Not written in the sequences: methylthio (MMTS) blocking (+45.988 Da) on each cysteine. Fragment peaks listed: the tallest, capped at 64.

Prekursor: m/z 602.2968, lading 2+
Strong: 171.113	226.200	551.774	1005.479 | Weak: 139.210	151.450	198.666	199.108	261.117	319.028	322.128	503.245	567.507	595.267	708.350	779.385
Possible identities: {"TPPEAIALCSR": "99%"}
Elemental formula: C50H86N14O16S2
Monoisotopic mass: 1202.5788 Da
Bond coverage: 5 of 10
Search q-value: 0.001
From protein: Glycogen synthase kinase-3 beta (GSK3B, P49841)
Location: 309-319
Species: Homo sapiens
Order taken from the database: P3-E4, A7-R11
Peak identities:
- 171.113: a2
- 199.108: b2
- 503.245: y9^2
- 551.774: y10^2
- 595.267: y5
- 708.350: y6
- 779.385: y7
- 1005.479: y9

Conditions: This sample is of Homo sapiens origin. Experimental condition: strain: HEK293T; material: whole-cell lysate; extract: none (whole-cell digest); pool: Control-PEROXO and HA-PEROXO cells combined, high pH fractionated. Proteolysis: trypsin. The data come from Q Exactive HF-X.